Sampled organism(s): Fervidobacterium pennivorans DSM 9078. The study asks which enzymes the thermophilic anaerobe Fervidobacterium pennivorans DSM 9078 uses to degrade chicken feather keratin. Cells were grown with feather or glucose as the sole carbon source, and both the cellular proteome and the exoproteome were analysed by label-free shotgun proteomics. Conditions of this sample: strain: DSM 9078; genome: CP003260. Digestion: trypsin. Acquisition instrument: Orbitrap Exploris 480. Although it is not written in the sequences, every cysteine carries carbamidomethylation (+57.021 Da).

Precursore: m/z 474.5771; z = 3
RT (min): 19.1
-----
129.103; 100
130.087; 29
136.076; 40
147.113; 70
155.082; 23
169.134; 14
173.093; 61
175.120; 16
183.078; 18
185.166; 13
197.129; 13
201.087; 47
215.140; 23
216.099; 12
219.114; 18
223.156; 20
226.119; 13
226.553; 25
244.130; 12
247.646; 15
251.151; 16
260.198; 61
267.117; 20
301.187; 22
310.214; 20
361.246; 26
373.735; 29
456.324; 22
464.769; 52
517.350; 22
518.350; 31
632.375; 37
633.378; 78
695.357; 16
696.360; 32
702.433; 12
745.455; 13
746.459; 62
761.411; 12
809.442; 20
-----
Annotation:
129.103  y1-H2O
147.113  y1
130.087  y1-NH3
761.411  y7
216.099  b2
First choice: TNTDTKDVEATVK (confidence 45%); else other (confidence 55%)
Neutral mass: 1420.709 Da